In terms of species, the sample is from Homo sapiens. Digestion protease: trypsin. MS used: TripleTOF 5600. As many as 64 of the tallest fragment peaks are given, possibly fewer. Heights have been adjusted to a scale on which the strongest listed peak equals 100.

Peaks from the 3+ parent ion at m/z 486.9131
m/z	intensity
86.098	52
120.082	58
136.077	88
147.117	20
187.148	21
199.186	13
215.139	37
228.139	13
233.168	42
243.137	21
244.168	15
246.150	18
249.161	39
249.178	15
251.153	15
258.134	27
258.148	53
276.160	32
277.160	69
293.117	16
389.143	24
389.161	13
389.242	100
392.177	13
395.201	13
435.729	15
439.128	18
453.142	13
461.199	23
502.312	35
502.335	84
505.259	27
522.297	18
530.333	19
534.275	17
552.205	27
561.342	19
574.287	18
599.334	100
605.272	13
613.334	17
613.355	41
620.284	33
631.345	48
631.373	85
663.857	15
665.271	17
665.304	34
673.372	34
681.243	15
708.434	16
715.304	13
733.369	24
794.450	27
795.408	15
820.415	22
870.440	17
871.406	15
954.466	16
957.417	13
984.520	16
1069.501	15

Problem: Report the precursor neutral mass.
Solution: A neutral mass of 1457.717 Da follows from (m/z − 1.00728) × 3.

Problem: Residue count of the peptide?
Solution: 11 residues.

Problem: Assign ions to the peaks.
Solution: y1 at 147.117; y2 at 276.160; y3 at 389.242; y4 at 502.335; y5 at 631.373; y6 at 794.450; y7 at 954.466; y8 at 1069.501; b2 at 277.160; b4 at 505.259; b5 at 665.304; b7 at 957.417; y2-H2O at 258.148; y5-H2O at 613.355; a2 at 249.161; L/I immonium at 86.098; Y immonium at 136.077

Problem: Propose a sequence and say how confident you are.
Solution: IYIDC(cam)YEIIEK, probability 0.99

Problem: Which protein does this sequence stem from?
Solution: Collagen alpha-1(XII) chain (COL12A1, Q99715), residues 2662 to 2672.